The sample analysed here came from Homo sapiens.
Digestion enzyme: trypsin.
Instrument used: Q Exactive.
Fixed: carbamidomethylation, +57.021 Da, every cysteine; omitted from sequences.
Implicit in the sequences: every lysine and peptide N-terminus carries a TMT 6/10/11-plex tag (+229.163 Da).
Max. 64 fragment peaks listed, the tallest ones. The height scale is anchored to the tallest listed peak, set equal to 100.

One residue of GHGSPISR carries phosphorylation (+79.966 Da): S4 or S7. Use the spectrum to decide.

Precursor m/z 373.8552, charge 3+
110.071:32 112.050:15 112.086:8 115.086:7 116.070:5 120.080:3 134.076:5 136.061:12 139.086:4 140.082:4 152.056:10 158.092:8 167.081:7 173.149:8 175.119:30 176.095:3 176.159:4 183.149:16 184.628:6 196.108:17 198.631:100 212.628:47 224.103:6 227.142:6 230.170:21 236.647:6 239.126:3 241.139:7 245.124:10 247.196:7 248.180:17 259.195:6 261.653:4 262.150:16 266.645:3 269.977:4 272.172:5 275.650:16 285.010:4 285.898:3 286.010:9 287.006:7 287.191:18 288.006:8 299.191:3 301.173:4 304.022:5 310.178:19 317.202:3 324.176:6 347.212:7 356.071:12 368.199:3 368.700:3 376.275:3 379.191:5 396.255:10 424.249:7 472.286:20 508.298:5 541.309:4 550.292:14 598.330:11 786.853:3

With the modification on S4 there is a fit to y4^2+ at 236.647, y2 at 262.150 and y4 at 472.286; with it on S7 there is not. The site is S4, and the peptide is written GHGS[+79.9663]PISR.

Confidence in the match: very high, 99%
Ions assigned: imm. H 110.071; imm. R-NH3 112.086; y1-NH3 158.092; y1 175.119; b2^2+ 212.628; whole tag 230.170; y4^2+ 236.647; b3^2+ 241.139; y2-NH3 245.124; a1 259.195; y2 262.150; b4-H3PO4^2+ 275.650; b1 287.191; b5-H3PO4^2+ 324.176; y7-H3PO4^2+ 368.199; a2 396.255; b2 424.249; y4 472.286; y5-H3PO4 541.309; b4-H3PO4 550.292; y6-H3PO4 598.330